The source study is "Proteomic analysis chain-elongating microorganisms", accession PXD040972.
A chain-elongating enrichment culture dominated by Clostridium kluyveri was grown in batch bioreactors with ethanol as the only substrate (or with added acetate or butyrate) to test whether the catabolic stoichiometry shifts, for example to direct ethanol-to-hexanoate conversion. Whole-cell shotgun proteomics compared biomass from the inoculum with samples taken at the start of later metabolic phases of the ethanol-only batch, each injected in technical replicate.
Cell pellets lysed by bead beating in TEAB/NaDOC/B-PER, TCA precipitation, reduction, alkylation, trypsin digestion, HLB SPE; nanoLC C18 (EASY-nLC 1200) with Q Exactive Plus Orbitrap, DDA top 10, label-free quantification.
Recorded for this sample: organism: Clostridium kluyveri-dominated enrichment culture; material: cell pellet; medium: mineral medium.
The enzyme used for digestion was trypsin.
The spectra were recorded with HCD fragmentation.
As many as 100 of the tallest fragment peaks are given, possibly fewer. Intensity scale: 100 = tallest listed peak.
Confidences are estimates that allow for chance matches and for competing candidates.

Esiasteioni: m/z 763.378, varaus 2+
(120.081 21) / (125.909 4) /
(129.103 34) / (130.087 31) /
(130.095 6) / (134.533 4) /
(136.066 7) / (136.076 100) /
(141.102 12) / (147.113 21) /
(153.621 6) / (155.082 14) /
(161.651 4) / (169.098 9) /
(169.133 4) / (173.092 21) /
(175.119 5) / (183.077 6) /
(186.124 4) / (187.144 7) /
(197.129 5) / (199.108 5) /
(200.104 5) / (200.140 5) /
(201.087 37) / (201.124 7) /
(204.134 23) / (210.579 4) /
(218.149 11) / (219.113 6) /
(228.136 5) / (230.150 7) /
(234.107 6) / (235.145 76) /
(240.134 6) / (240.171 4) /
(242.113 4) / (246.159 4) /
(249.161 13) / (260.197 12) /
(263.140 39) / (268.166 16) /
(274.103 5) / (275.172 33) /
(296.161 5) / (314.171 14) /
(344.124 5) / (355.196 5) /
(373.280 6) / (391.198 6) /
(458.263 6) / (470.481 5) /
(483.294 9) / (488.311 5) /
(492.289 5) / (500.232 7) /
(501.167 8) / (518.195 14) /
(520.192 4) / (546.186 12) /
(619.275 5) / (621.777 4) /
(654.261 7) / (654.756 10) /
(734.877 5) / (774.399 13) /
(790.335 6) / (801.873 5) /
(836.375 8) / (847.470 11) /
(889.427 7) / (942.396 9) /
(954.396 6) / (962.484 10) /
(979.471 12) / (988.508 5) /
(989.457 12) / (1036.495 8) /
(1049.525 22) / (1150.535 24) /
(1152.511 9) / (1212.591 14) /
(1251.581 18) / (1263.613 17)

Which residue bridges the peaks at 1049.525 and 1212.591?
The gap amounts to 163.066; the matching residue is tyrosine (Y) at residue mass 163.063.

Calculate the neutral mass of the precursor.
Applying (m/z − 1.00728) × 2 yields 1524.741 Da.

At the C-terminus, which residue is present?
Lysine [K].

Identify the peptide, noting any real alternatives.
EAIYSDAC(cam)KDILK
Conf.: high, 99%
Alternative assignments: none in contention

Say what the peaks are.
{"129.103": "y1-H2O", "130.087": "y1-NH3", "136.076": "Y immonium", "147.113": "y1", "173.092": "a2", "183.077": "b2-H2O", "201.087": "b2", "260.197": "y2", "274.103": "SDA internal", "296.161": "b3-H2O", "314.171": "b3", "373.280": "y3", "488.311": "y4", "847.470": "y7", "1049.525": "y9", "1212.591": "y10"}

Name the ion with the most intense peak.
The peak at m/z 136.076 comes from Y immonium, that is, the immonium ion of tyrosine.

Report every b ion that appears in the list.
b2 and b3.